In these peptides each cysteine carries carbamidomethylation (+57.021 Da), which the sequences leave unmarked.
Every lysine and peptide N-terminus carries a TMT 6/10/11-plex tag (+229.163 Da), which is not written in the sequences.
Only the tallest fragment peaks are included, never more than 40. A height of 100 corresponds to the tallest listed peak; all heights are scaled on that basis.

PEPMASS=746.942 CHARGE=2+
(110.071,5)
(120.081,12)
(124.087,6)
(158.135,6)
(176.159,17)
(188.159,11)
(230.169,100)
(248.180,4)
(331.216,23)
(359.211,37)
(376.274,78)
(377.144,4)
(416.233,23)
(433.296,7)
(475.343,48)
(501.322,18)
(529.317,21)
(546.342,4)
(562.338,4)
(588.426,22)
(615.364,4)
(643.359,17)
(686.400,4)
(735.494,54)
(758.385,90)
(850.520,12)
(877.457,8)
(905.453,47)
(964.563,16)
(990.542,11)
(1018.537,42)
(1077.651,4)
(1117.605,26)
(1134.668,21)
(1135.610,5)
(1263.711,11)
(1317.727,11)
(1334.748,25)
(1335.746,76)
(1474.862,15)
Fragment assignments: intact tag 230.169 | b5 758.385 | y1 376.274 | y4 735.494 | y2 475.343 | b6 905.453 | b7 1018.537 | b1 359.211 | b8 1117.605 | b2 416.233 | a1 331.216 | y3 588.426 | b3 529.317 | y8 1134.668 | a3 501.322 | b4 643.359 | y6 964.563 | y5 850.520 | immonium F 120.081 | a7 990.542 | a6 877.457 | NDF internal 377.144 | y7 1077.651 | a4 615.364
Top candidate: EGLNDFIVK - 0.99
Calculated monoisotopic mass: 1491.8703 Da; Intensity explained: 78%; Cleavages seen: 8 of 8; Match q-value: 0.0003; Measured neutral mass: 1491.869 Da

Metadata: The sample analysed here came from Nematostella vectensis. Conditions of this sample: material: decellularized mesoglea (extracellular matrix). Digestion of the proteins employed trypsin. Instrument used: Q Exactive.